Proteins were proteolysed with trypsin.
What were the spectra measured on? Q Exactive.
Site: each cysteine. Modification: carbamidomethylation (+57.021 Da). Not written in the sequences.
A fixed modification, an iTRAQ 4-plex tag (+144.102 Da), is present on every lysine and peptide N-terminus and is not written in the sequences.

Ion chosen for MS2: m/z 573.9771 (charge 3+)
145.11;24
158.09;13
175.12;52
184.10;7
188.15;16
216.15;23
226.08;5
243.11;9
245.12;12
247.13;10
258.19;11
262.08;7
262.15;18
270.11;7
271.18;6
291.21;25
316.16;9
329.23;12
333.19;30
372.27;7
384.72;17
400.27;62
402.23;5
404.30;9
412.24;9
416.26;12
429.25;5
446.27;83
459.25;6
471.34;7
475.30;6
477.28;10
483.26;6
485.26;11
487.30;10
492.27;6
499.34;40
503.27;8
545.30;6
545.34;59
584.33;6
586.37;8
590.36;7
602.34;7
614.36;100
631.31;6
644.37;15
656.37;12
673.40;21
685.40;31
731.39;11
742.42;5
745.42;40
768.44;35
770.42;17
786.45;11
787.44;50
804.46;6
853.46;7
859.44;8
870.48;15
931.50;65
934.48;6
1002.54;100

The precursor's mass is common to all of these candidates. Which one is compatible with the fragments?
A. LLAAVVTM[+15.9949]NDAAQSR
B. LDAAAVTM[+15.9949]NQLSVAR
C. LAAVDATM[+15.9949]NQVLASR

Best fit: C
In terms of matched b and y ions, the counts are 3 for A, 8 for B and 15 for C.

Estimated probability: 0.99
Identified fragments:
whole tag: 145.11
y1-NH3: 158.09
y1: 175.12
int(NQ): 243.11
y2-NH3: 245.12
b1: 258.19
int(M[+15.9949]N): 262.08
y2: 262.15
y3-NH3: 316.16
b2: 329.23
y3: 333.19
a3: 372.27
b3: 400.27
y4-NH3: 429.25
y4: 446.27
a4: 471.34
b4: 499.34
y5: 545.34
a5: 586.37
b5: 614.36
y6-NH3: 656.37
y6: 673.40
b6: 685.40
b7-H2O: 768.44
y7-NH3: 770.42
b7: 786.45
y7: 787.44
y8-CH4SO: 870.48
y8: 934.48